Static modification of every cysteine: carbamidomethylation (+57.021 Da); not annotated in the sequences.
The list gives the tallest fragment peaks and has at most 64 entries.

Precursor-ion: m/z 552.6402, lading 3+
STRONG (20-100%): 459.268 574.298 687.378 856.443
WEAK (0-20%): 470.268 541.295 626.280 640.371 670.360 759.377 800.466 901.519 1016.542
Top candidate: LVQEAVDTLLDNGIR
Posterior probability: 99%
Modifications: none
Calculated mass: 1654.8890 Da
Protein: DNA-directed RNA polymerase subunit beta' (rpoC1, P56763)
Position in protein: 327-341
Observed mass: 1654.899 Da
Marked peaks: 459.268 = y4; 470.268 = b4; 541.295 = b5; 574.298 = y5; 640.371 = b6; 670.360 = y6-NH3; 687.378 = y6; 800.466 = y7; 856.443 = b8; 901.519 = y8; 1016.542 = y9

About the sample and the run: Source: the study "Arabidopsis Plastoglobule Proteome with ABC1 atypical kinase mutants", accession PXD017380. Sample from Arabidopsis thaliana. The sample: strain: Col-0; time: 2.5 weeks growth; medium: soil, 16 hour photoperiod. Digestion of the proteins employed trypsin. MS/MS acquired on Q Exactive.